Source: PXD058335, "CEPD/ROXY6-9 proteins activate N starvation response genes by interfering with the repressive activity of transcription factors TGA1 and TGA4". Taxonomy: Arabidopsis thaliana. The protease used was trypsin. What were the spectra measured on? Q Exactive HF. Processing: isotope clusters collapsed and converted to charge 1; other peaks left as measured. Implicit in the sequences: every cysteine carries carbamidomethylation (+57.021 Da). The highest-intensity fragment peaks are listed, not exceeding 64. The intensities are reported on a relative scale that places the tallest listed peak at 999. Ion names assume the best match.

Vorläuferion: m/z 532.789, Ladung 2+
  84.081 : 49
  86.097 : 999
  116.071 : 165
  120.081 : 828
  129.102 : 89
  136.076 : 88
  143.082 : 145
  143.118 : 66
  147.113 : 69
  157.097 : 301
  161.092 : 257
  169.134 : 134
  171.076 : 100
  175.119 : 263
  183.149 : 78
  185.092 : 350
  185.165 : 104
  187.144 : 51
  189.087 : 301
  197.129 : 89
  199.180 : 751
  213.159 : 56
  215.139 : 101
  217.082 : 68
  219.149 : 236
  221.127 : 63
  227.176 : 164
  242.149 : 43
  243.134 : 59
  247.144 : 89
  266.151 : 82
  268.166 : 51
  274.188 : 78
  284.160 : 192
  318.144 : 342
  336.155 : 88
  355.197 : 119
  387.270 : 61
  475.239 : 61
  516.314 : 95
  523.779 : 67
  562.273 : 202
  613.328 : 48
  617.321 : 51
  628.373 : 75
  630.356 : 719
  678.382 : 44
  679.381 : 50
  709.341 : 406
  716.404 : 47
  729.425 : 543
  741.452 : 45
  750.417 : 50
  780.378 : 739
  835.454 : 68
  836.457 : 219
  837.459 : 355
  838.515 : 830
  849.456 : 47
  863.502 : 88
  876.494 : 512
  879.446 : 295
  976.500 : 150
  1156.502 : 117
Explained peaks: {"86.097": "Imm-L/I", "120.081": "Imm-F", "630.356": "y5", "729.425": "y6", "876.494": "y7", "318.144": "b3-18", "189.087": "b2", "175.119": "y1", "161.092": "a2", "219.149": "int(FV-28)", "185.165": "int(LV-28)", "215.139": "int(EL-28)", "171.076": "b2-18", "516.314": "y4", "247.144": "int(FV)", "336.155": "b3", "274.188": "y2", "387.270": "y3", "243.134": "int(EL)", "213.159": "int(LV)", "613.328": "y5-17"}
Best hit: STFVNELVR
Reliability: confident, 99%
Formula: C47H77N13O15; Theoretical neutral mass: 1063.5662 Da; Neutral mass: 1063.563 Da; Order not fixed by the main ion series: S1-T2